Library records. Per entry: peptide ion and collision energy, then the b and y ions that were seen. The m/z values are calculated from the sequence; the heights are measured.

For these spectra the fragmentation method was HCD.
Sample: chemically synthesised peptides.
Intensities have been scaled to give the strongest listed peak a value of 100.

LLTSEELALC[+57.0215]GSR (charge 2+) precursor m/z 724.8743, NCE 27
Masse 175.119 Int. 6 = y1+
Masse 227.175 Int. 75 = b2+
Masse 262.151 Int. 5 = y2+
Masse 319.172 Int. 28 = y3+
Masse 328.223 Int. 25 = b3+
Masse 388.708 Int. 1 = y7++
Masse 415.255 Int. 3 = b4+
Masse 453.229 Int. 1 = y8++
Masse 479.203 Int. 62 = y4+
Masse 517.750 Int. 2 = y9++
Masse 544.298 Int. 7 = b5+
Masse 561.266 Int. 4 = y10++
Masse 592.287 Int. 69 = y5+
Masse 611.790 Int. 15 = y11++
Masse 663.324 Int. 100 = y6+
Masse 668.332 Int. 5 = y12++
Masse 673.340 Int. 22 = b6+
Masse 776.408 Int. 59 = y7+
Masse 786.424 Int. 7 = b7+
Masse 857.461 Int. 9 = b8+
Masse 905.451 Int. 60 = y8+
Masse 970.546 Int. 3 = b9+
Masse 1034.494 Int. 32 = y9+
Masse 1121.526 Int. 53 = y10+
Masse 1130.576 Int. 1 = b10+
Masse 1222.573 Int. 94 = y11+
Masse 1335.657 Int. 4 = y12+

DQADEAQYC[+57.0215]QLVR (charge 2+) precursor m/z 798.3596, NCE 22
Masse 175.119 Int. 61 = y1+
Masse 244.093 Int. 100 = b2+
Masse 274.187 Int. 33 = y2+
Masse 315.130 Int. 46 = b3+
Masse 387.271 Int. 23 = y3+
Masse 430.157 Int. 30 = b4+
Masse 483.745 Int. 1 = y7++
Masse 515.330 Int. 23 = y4+
Masse 519.263 Int. 1 = y8++
Masse 559.199 Int. 36 = b5+
Masse 583.785 Int. 2 = y9++
Masse 630.237 Int. 34 = b6+
Masse 641.298 Int. 2 = y10++
Masse 675.361 Int. 56 = y5+
Masse 676.817 Int. 25 = y11++
Masse 740.846 Int. 4 = y12++
Masse 758.295 Int. 24 = b7+
Masse 838.424 Int. 70 = y6+
Masse 921.358 Int. 18 = b8+
Masse 966.483 Int. 52 = y7+
Masse 1037.520 Int. 48 = y8+
Masse 1081.389 Int. 5 = b9+
Masse 1166.562 Int. 21 = y9+
Masse 1209.448 Int. 4 = b10+
Masse 1281.589 Int. 31 = y10+
Masse 1322.532 Int. 8 = b11+
Masse 1352.626 Int. 29 = y11+
Masse 1421.600 Int. 11 = b12+

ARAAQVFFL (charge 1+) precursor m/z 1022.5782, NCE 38
Masse 228.146 Int. 42 = b2+
Masse 299.183 Int. 32 = b3+
Masse 370.220 Int. 100 = b4+
Masse 498.278 Int. 50 = b5+

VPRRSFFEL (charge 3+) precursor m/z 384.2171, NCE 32
Masse 132.102 Int. 93 = y1+
Masse 197.128 Int. 30 = b2+
Masse 255.169 Int. 17 = b4++
Masse 298.685 Int. 52 = b5++
Masse 353.230 Int. 3 = b3+
Masse 372.219 Int. 81 = b6++
Masse 445.753 Int. 98 = b7++
Masse 510.275 Int. 100 = b8++
Masse 526.288 Int. 6 = y8++
Masse 743.431 Int. 15 = b6+
Masse 890.500 Int. 5 = b7+

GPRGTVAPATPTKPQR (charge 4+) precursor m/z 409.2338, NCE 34
Masse 155.081 Int. 27 = b2+
Masse 175.119 Int. 51 = y1+
Masse 303.178 Int. 7 = y2+
Masse 332.526 Int. 15 = y9+++
Masse 363.716 Int. 61 = y6++
Masse 400.230 Int. 77 = y3+
Masse 414.240 Int. 27 = y7++
Masse 449.759 Int. 9 = y8++
Masse 469.252 Int. 20 = b5+
Masse 498.285 Int. 33 = y9++
Masse 528.325 Int. 20 = y4+
Masse 568.320 Int. 56 = b6+
Masse 629.373 Int. 31 = y5+
Masse 639.357 Int. 37 = b7+
Masse 726.426 Int. 100 = y6+
Masse 827.473 Int. 21 = y7+
Masse 898.510 Int. 13 = y8+

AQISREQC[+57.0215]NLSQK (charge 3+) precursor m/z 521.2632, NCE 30
Masse 147.113 Int. 3 = y1+
Masse 200.103 Int. 21 = b2+
Masse 275.171 Int. 2 = y2+
Masse 313.187 Int. 2 = b3+
Masse 362.203 Int. 5 = y3+
Masse 375.184 Int. 1 = y6++
Masse 475.287 Int. 1 = y4+
Masse 581.785 Int. 2 = y9++
Masse 589.330 Int. 2 = y5+
Masse 625.301 Int. 37 = y10++
Masse 681.843 Int. 100 = y11++
Masse 745.873 Int. 4 = y12++
Masse 749.361 Int. 2 = y6+
Masse 813.421 Int. 1 = b7+
Masse 877.420 Int. 1 = y7+
Masse 1006.462 Int. 1 = y8+
Masse 1087.495 Int. 1 = b9+

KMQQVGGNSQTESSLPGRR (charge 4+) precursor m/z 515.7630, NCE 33
Masse 175.119 Int. 59 = y1+
Masse 243.151 Int. 6 = y4++
Masse 258.634 Int. 4 = b4++
Masse 260.143 Int. 3 = b2+
Masse 301.167 Int. 2 = y8+++
Masse 308.168 Int. 3 = b5++
Masse 343.209 Int. 4 = y6++
Masse 386.725 Int. 24 = y7++
Masse 388.201 Int. 10 = b3+
Masse 451.246 Int. 28 = y8++
Masse 465.727 Int. 8 = b9++
Masse 485.294 Int. 10 = y4+
Masse 501.770 Int. 100 = y9++
Masse 558.284 Int. 7 = y16+++
Masse 565.799 Int. 20 = y10++
Masse 609.315 Int. 26 = y11++
Masse 615.328 Int. 20 = b5+
Masse 629.311 Int. 4 = b18+++
Masse 666.337 Int. 9 = y12++
Masse 672.350 Int. 7 = b6+
Masse 694.847 Int. 12 = y13++
Masse 723.358 Int. 39 = y14++
Masse 729.371 Int. 7 = b7+

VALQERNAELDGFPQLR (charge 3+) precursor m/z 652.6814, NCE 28
Masse 171.113 Int. 32 = b2+
Masse 175.119 Int. 5 = y1+
Masse 257.161 Int. 24 = y4++
Masse 284.197 Int. 7 = b3+
Masse 288.203 Int. 2 = y2+
Masse 330.695 Int. 3 = y5++
Masse 406.225 Int. 4 = b7++
Masse 412.255 Int. 3 = b4+
Masse 416.262 Int. 4 = y3+
Masse 416.719 Int. 1 = y7++
Masse 441.743 Int. 10 = b8++
Masse 473.261 Int. 2 = y8++
Masse 506.265 Int. 22 = b9++
Masse 513.314 Int. 100 = y4+
Masse 541.298 Int. 1 = b5+
Masse 562.807 Int. 4 = b10++
Masse 620.320 Int. 13 = b11++
Masse 648.831 Int. 8 = b12++
Masse 660.383 Int. 12 = y5+
Masse 697.399 Int. 2 = b6+
Masse 708.373 Int. 9 = y12++
Masse 717.404 Int. 62 = y6+
Masse 722.365 Int. 1 = b13++
Masse 772.894 Int. 24 = y13++
Masse 811.442 Int. 3 = b7+
Masse 832.431 Int. 60 = y7+
Masse 836.924 Int. 45 = y14++
Masse 882.479 Int. 10 = b8+
Masse 893.466 Int. 70 = y15++
Masse 928.984 Int. 39 = y16++
Masse 945.515 Int. 30 = y8+
Masse 1011.522 Int. 37 = b9+
Masse 1074.558 Int. 6 = y9+
Masse 1124.606 Int. 4 = b10+
Masse 1239.633 Int. 3 = b11+
Masse 1296.654 Int. 9 = b12+
Masse 1443.723 Int. 3 = b13+

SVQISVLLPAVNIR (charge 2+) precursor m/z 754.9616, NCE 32
Masse 175.119 Int. 6 = y1+
Masse 187.108 Int. 19 = b2+
Masse 288.203 Int. 2 = y2+
Masse 315.166 Int. 56 = b3+
Masse 402.246 Int. 4 = y3+
Masse 428.250 Int. 13 = b4+
Masse 515.282 Int. 5 = b5+
Masse 541.340 Int. 3 = y10++
Masse 572.352 Int. 2 = y5+
Masse 614.351 Int. 4 = b6+
Masse 669.404 Int. 100 = y6+
Masse 727.435 Int. 4 = b7+
Masse 782.488 Int. 41 = y7+
Masse 840.519 Int. 1 = b8+
Masse 895.572 Int. 55 = y8+
Masse 994.641 Int. 18 = y9+
Masse 1081.673 Int. 43 = y10+
Masse 1194.757 Int. 14 = y11+
Masse 1322.815 Int. 1 = y12+

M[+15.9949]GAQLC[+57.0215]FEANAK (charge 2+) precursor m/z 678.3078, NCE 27
Masse 147.113 Int. 7 = y1+
Masse 205.064 Int. 50 = b2+
Masse 218.150 Int. 11 = y2+
Masse 276.101 Int. 51 = b3+
Masse 332.193 Int. 15 = y3+
Masse 403.230 Int. 23 = y4+
Masse 404.160 Int. 29 = b4+
Masse 420.189 Int. 2 = y7++
Masse 476.731 Int. 3 = y8++
Masse 517.244 Int. 19 = b5+
Masse 532.273 Int. 20 = y5+
Masse 540.761 Int. 4 = y9++
Masse 576.279 Int. 4 = y10++
Masse 677.275 Int. 6 = b6+
Masse 679.341 Int. 39 = y6+
Masse 824.343 Int. 2 = b7+
Masse 839.372 Int. 100 = y7+
Masse 952.456 Int. 80 = y8+
Masse 1024.423 Int. 3 = b9+
Masse 1080.514 Int. 59 = y9+
Masse 1138.466 Int. 3 = b10+
Masse 1151.551 Int. 16 = y10+
Masse 1208.573 Int. 13 = y11+

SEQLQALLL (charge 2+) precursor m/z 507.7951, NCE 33
Masse 132.102 Int. 99 = y1+
Masse 217.082 Int. 26 = b2+
Masse 245.186 Int. 100 = y2+
Masse 345.140 Int. 32 = b3+
Masse 458.225 Int. 26 = b4+
Masse 586.283 Int. 13 = b5+
Masse 657.320 Int. 80 = b6+
Masse 770.404 Int. 25 = b7+
Masse 883.488 Int. 11 = b8+

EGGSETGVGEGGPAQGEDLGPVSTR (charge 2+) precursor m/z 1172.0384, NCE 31
Masse 175.119 Int. 16 = y1+
Masse 187.071 Int. 7 = b2+
Masse 244.093 Int. 7 = b3+
Masse 276.167 Int. 19 = y2+
Masse 331.125 Int. 8 = b4+
Masse 363.199 Int. 66 = y3+
Masse 460.167 Int. 6 = b5+
Masse 462.267 Int. 4 = y4+
Masse 559.320 Int. 50 = y5+
Masse 561.215 Int. 7 = b6+
Masse 616.341 Int. 100 = y6+
Masse 618.237 Int. 11 = b7+
Masse 663.836 Int. 5 = y13++
Masse 692.347 Int. 4 = y14++
Masse 717.305 Int. 17 = b8+
Masse 720.857 Int. 2 = y15++
Masse 729.425 Int. 83 = y7+
Masse 774.326 Int. 7 = b9+
Masse 813.890 Int. 4 = y17++
Masse 844.452 Int. 39 = y8+
Masse 863.424 Int. 2 = y18++
Masse 891.935 Int. 4 = y19++
Masse 903.369 Int. 7 = b10+
Masse 960.391 Int. 5 = b11+
Masse 973.495 Int. 15 = y9+
Masse 1017.412 Int. 4 = b12+
Masse 1030.516 Int. 99 = y10+
Masse 1050.496 Int. 2 = y22++
Masse 1158.575 Int. 32 = y11+
Masse 1185.502 Int. 4 = b14+
Masse 1229.612 Int. 10 = y12+
Masse 1313.560 Int. 4 = b15+
Masse 1326.665 Int. 55 = y13+
Masse 1383.686 Int. 35 = y14+
Masse 1440.708 Int. 78 = y15+
Masse 1569.750 Int. 17 = y16+
Masse 1626.772 Int. 88 = y17+
Masse 1725.840 Int. 9 = y18+
Masse 1782.862 Int. 17 = y19+
Masse 1883.909 Int. 6 = y20+

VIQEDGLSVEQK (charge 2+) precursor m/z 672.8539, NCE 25
Masse 147.113 Int. 10 = y1+
Masse 213.160 Int. 55 = b2+
Masse 275.171 Int. 14 = y2+
Masse 341.218 Int. 40 = b3+
Masse 404.214 Int. 21 = y3+
Masse 438.227 Int. 1 = y8++
Masse 470.261 Int. 10 = b4+
Masse 503.282 Int. 13 = y4+
Masse 566.778 Int. 100 = y10++
Masse 585.288 Int. 9 = b5+
Masse 590.314 Int. 53 = y5+
Masse 623.320 Int. 23 = y11++
Masse 642.309 Int. 5 = b6+
Masse 703.398 Int. 9 = y6+
Masse 755.393 Int. 10 = b7+
Masse 760.420 Int. 36 = y7+
Masse 842.425 Int. 3 = b8+
Masse 875.447 Int. 46 = y8+
Masse 941.494 Int. 2 = b9+
Masse 1004.490 Int. 79 = y9+
Masse 1070.536 Int. 3 = b10+
Masse 1132.548 Int. 87 = y10+
Masse 1198.595 Int. 2 = b11+
Masse 1245.632 Int. 3 = y11+

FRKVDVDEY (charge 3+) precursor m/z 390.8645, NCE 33
Masse 182.081 Int. 100 = y1+
Masse 266.174 Int. 6 = b4++
Masse 304.177 Int. 20 = b2+
Masse 323.687 Int. 35 = b5++
Masse 373.221 Int. 15 = b6++
Masse 430.735 Int. 35 = b7++
Masse 432.272 Int. 24 = b3+
Masse 531.340 Int. 18 = b4+
Masse 646.367 Int. 86 = b5+
Masse 745.436 Int. 21 = b6+
Masse 860.462 Int. 27 = b7+